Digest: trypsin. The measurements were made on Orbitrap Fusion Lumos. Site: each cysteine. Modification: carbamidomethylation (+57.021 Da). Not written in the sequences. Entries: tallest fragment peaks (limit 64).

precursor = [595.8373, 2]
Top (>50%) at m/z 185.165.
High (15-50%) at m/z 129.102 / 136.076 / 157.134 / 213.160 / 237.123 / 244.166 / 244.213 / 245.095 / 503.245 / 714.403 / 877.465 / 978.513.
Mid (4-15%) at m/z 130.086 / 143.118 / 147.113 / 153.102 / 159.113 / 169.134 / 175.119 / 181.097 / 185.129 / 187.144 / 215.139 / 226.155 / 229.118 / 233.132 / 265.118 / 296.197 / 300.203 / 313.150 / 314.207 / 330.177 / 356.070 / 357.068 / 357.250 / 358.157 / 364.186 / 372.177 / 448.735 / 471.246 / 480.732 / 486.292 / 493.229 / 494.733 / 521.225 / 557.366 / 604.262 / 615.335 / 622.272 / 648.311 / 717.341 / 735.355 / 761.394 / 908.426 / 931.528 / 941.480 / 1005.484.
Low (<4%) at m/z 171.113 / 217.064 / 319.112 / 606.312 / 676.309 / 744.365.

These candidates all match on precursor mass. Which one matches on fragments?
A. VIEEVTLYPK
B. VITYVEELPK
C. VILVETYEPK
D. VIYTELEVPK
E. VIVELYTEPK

Answer: B
Matched b and y fragment ions: 5 for A, 10 for B, 4 for C, 6 for D and 4 for E.

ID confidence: confident
What each peak is: 129.102 -> y1-H2O; 130.086 -> y1-NH3; 136.076 -> imm Y; 147.113 -> y1; 185.165 -> a2; 187.144 -> int. IT-CO; 213.160 -> b2; 215.139 -> int. IT; 226.155 -> y2-H2O; 229.118 -> int. VE; 237.123 -> int. TY-CO; 244.166 -> y2; 265.118 -> int. TY; 296.197 -> b3-H2O; 314.207 -> b3; 357.250 -> y3; 364.186 -> int. TYV; 372.177 -> int. EEL; 471.246 -> int. VEEL; 486.292 -> y4; 493.229 -> int. TYVE; 521.225 -> int. YVEE; 615.335 -> y5; 714.403 -> y6; 877.465 -> y7; 978.513 -> y8